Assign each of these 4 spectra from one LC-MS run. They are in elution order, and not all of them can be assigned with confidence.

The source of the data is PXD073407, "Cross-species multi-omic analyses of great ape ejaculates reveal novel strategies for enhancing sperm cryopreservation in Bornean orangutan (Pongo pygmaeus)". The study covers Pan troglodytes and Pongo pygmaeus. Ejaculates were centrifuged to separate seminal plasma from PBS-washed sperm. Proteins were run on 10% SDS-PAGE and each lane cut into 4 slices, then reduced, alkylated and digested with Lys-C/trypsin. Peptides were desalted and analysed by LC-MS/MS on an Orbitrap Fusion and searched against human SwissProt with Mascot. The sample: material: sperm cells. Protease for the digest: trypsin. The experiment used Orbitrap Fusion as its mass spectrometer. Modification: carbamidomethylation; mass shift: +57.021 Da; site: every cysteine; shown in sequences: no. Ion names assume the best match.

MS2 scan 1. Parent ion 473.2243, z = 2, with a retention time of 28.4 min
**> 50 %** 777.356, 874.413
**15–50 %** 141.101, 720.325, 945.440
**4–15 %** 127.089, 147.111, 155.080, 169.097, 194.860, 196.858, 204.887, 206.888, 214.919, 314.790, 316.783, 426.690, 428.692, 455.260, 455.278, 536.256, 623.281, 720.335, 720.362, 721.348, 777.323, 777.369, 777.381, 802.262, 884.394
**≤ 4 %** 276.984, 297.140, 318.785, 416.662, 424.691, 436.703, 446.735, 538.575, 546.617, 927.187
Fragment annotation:
141.101,a_2
147.111,y_1
155.080,int. PG
169.097,b_2
536.256,y_4
623.281,y_5
720.335,y_6
777.356,y_7
874.413,y_8
945.440,prec
Possible identities: {"APGPSTCQK": 0.99}
Matched intensity: 60%
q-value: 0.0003

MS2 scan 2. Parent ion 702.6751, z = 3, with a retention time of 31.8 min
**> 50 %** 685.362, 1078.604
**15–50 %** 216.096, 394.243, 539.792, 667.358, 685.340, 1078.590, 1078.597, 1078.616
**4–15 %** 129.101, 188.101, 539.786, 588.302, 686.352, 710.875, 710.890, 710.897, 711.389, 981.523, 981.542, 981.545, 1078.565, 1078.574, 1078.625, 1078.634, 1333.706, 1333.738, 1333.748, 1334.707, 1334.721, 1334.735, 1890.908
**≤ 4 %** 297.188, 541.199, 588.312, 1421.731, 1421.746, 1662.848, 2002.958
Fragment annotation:
188.101,a_2
216.096,b_2
394.243,int. PPAK
541.199,b_5-NH3
588.312,y_5
667.358,y_13++
685.362,y_6
710.875,y_14++
981.545,y_9
1078.597,y_10
1333.738,y_13
1662.848,y_16
1890.908,y_18
Possible identities: {"NTNNNQSPSAPPAKPPSTQR": 0.90}
Matched intensity: 46%
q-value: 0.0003

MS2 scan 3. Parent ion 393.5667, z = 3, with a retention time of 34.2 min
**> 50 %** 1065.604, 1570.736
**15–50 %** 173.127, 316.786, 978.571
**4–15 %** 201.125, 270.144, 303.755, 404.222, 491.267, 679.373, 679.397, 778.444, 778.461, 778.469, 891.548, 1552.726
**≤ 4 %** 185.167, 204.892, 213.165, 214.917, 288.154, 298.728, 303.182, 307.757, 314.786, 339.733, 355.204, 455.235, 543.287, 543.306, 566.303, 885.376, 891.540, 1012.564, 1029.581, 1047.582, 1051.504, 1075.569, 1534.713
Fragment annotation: none made
Possible identities: unknown

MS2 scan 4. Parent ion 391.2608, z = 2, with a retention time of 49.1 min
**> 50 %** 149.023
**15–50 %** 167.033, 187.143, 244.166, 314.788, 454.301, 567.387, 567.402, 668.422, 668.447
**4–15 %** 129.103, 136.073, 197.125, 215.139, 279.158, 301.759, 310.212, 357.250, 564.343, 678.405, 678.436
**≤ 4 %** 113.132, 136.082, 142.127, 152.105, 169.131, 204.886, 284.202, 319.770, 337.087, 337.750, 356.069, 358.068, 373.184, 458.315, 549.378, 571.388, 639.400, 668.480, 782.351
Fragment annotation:
129.103,y_1-H2O
187.143,a_2
197.125,b_2-H2O
215.139,b_2
244.166,y_2
310.212,b_3-H2O
357.250,y_3
454.301,y_4
567.387,y_5
Possible identities: {"LTLPLPK": 0.95}
Matched intensity: 34%
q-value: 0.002